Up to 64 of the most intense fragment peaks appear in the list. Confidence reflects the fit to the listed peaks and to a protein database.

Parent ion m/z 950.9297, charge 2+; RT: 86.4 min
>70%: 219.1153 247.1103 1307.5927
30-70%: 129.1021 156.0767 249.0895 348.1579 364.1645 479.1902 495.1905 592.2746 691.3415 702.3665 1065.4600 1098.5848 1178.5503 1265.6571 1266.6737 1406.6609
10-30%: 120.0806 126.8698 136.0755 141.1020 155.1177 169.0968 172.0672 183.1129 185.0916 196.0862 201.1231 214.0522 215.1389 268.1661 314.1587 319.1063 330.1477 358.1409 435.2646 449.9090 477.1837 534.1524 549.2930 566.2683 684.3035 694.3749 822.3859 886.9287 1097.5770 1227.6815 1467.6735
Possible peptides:
1. M(ox)VTM(ox)VEIDQMVIDGC(cam)K	99%
Modifications: oxidation on M1, oxidation on M4 and carbamidomethylation on C15
Precursor error: -0.1 ppm
Explained intensity: 57%
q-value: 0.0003
Measured neutral mass: 1899.845 Da
Order not fixed by the main ion series: M1-V2, D8-Q9, G14-K16
Ions assigned: 129.1021 = y1-H2O, 183.1129 = b2-CH4SO, 201.1231 = internal VT, 219.1153 = a2, 247.1103 = b2, 249.0895 = internal TM(ox), 330.1477 = b3-H2O, 348.1579 = b3, 364.1645 = y3, 477.1837 = b4-H2O, 479.1902 = y4, 495.1905 = b4, 592.2746 = y5, 691.3415 = y6, 822.3859 = y7, 1065.4600 = y9, 1178.5503 = y10, 1307.5927 = y11, 1406.6609 = y12

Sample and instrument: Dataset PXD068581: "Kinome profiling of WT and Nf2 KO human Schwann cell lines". Taxonomy: Homo sapiens. Experimental condition: strain: hTERT ipn02.3 2lambda Schwann cell line; material: cultured Schwann cells; genotype: NF2 knockout; clone: NF2 knockout clone 3; medium: DMEM with 10% fetal bovine serum; extract: multiplexed kinase inhibitor bead (MIB) enrichment. The proteins were cleaved with trypsin. For these measurements the instrument was Q Exactive HF and fragmentation was done by HCD.